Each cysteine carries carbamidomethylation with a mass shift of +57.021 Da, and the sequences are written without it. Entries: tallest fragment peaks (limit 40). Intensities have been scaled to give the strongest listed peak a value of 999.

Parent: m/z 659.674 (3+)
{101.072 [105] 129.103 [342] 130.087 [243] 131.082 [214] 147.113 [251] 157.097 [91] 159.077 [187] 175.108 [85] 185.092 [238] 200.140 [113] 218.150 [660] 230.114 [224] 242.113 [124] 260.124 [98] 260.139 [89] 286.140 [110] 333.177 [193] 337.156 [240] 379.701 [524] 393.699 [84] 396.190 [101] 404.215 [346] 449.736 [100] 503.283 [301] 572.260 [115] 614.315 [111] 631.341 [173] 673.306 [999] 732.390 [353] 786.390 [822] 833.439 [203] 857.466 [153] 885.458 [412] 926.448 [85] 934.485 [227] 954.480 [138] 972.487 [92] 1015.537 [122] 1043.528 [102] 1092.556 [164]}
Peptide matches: {"TWRNDLVSATTTQVADAK": "99%"}
PTMs: none; Formula: C84H137N25O30; Bonds covered: 13 of 17; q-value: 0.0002; Source protein: Inter-alpha-trypsin inhibitor heavy chain 2 (ITIH2, F7DAF6); Protein's organism: Equus caballus; Order not fixed by the main ion series: T1-D5
Peak identities:
{101.072 [105] [imm(Q)] 129.103 [342] [y_1-18] 130.087 [243] [y_1-17] 131.082 [214] [internal SA-28] 147.113 [251] [y_1] 157.097 [91] [?] 159.077 [187] [internal SA] 175.108 [85] [?] 185.092 [238] [?] 200.140 [113] [y_2-18] 218.150 [660] [y_2] 230.114 [224] [internal TQ] 242.113 [124] [internal SAT-18] 260.124 [98] [internal SAT] 260.139 [89] [a_2] 286.140 [110] [internal VAD] 333.177 [193] [y_3] 337.156 [240] [b_5^2] 379.701 [524] [?] 393.699 [84] [b_6^2] 396.190 [101] [?] 404.215 [346] [y_4] 449.736 [100] [?] 503.283 [301] [y_5] 572.260 [115] [internal WRND] 614.315 [111] [y_6-17] 631.341 [173] [y_6] 673.306 [999] [b_5] 732.390 [353] [y_7] 786.390 [822] [b_6] 833.439 [203] [y_8] 857.466 [153] [a_7] 885.458 [412] [b_7] 926.448 [85] [?] 934.485 [227] [y_9] 954.480 [138] [b_8-18] 972.487 [92] [b_8] 1015.537 [122] [a_9] 1043.528 [102] [b_9] 1092.556 [164] [y_11]}

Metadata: Sample source (organism): Equus caballus. Recorded for this sample: material: synovial fluid; extract: ProteoMiner depleted. Proteolysis was carried out with trypsin. These spectra were measured on Q Exactive.